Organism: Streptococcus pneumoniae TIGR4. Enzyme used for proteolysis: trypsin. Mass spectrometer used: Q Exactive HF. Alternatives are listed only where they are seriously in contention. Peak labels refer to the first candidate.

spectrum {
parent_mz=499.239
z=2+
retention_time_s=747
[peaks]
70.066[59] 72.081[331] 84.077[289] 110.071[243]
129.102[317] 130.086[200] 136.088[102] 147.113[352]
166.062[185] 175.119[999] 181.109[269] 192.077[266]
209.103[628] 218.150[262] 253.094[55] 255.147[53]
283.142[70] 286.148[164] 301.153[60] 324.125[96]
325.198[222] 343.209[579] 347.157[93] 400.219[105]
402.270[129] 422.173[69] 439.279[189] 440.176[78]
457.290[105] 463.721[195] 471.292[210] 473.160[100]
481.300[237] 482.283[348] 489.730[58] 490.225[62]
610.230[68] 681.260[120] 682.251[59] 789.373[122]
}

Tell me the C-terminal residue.
The residue is lysine (K).

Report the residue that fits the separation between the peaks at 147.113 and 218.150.
Spacing 71.037 -> alanine (A), residue mass 71.037.

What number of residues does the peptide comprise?
It has 9 residues.

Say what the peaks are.
  72.081 immonium V
  110.071 immonium H
  129.102 y1-H2O
  130.086 y1-NH3
  147.113 y1
  181.109 a2
  209.103 b2
  218.150 y2
  463.721 y8++
  473.160 int(DENN)
  681.260 b6
  789.373 y7

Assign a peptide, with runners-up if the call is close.
AHDENNVAK (99%)